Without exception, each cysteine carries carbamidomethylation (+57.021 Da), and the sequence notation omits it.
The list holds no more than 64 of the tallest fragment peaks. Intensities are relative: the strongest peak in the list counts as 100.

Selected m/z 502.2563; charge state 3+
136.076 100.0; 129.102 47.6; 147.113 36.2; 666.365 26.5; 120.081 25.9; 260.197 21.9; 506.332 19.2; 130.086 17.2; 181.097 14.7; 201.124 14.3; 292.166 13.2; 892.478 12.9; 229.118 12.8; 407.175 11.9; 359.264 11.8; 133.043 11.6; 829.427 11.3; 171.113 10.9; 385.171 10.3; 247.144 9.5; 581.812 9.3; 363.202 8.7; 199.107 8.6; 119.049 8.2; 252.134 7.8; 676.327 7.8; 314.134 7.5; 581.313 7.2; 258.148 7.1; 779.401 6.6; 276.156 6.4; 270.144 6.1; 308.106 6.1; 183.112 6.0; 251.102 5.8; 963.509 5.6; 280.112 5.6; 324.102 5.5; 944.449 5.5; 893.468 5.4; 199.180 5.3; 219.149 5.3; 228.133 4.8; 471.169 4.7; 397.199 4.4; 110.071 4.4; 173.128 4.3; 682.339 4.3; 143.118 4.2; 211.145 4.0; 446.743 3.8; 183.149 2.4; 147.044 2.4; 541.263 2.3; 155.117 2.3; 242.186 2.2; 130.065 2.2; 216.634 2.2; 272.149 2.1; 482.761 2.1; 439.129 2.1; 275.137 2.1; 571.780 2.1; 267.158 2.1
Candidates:
* YKAPTDYCFVLK (near certain, 99%)
PTMs: only the fixed ones; Monoisotopic mass: 1503.7432 Da; Precursor error: +2.6 ppm; Share of listed intensity explained: 75%; Bonds covered: 9 of 11; Protein match: Amyloid beta A4 precursor protein-binding family B member 1-interacting protein (APBB1IP, Q7Z5R6); Location: 374-385; Residues whose order the peaks leave open: Y1-K2, P4-T5
Fragment ions: y1 = 147.113 | y2 = 260.197 | y3 = 359.264 | y4 = 506.332 | y5 = 666.365 | y6 = 829.427 | y7 = 944.449 | y9++ = 571.780 | b2 = 292.166 | b3 = 363.202 | b6 = 676.327 | y1-H2O = 129.102 | y1-NH3 = 130.086 | y2-H2O = 242.186 | b2-NH3 = 275.137 | b5-H2O++ = 272.149 | internal-PT-CO = 171.113 | internal-PT-H2O = 181.097 | internal-PT = 199.107 | internal-FV-CO = 219.149 | internal-FV = 247.144 | internal-APT-H2O = 252.134 | internal-APT = 270.144 | internal-CF-CO = 280.112 | internal-CF = 308.106 | internal-PTD = 314.134 | internal-YC = 324.102 | internal-APTD = 385.171 | internal-CFV = 407.175 | internal-DYC = 439.129 | internal-YCF = 471.169 | imm(F) = 120.081 | imm(C(cam)) = 133.043 | imm(Y) = 136.076

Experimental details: Species: Homo sapiens. Conditions of this sample: material: peripheral blood mononuclear cell nuclear extract; treatment: none (nuclear proteome); extract: nuclear extract, FASP digest; method: label-free, SAX fractionation; fraction: SAX pH 8. Peptides were generated by digestion with trypsin. MS/MS fragmentation: HCD.